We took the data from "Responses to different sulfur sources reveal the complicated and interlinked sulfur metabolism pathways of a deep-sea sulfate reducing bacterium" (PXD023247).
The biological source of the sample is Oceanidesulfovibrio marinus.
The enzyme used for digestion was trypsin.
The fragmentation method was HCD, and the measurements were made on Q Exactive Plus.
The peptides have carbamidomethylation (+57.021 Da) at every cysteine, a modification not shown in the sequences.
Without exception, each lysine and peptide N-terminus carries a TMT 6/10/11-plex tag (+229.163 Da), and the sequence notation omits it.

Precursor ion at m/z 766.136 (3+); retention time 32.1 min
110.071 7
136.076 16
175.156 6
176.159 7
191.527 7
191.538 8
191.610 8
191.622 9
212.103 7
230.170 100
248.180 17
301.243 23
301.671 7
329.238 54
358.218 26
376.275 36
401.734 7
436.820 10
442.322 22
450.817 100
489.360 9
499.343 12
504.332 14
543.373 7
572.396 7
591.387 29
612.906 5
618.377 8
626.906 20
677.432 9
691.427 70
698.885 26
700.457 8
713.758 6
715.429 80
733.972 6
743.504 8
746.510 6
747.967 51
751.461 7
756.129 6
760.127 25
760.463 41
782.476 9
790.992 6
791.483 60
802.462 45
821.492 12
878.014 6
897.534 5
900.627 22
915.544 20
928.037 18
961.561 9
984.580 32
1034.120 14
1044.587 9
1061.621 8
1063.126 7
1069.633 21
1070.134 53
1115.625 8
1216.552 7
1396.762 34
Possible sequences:
#1 VITKPPSAELSPNQK (confident, 99%)
Theoretical neutral mass: 2295.3771 Da | Intensity explained: 77% | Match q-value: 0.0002 | From protein: Glutamine-dependent NAD(+) synthetase (nadE, A0A6P1ZIT3) | Protein's organism: Oceanidesulfovibrio marinus | Neutral mass: 2295.386 Da
What each peak is:
212.103  int. PN
230.170  intact tag
301.243  a1+
329.238  b1+
358.218  y4++
376.275  y1+
401.734  y5++
442.322  b2+
450.817  b4++
499.343  b5++
504.332  y2+
543.373  b3+
572.396  int. ITK
591.387  b7++
618.377  y3+
626.906  b8++
691.427  b9++
698.885  y11++
715.429  y4+
747.967  b10++
760.127  precursor-H2O+++
760.463  precursor-NH3+++
782.476  b11-H2O++
791.483  b11++
802.462  y5+
897.534  y6-H2O+
900.627  b4+
915.544  y6+
928.037  y13++
984.580  y14++
1044.587  y7+
1115.625  y8+
1396.762  y11+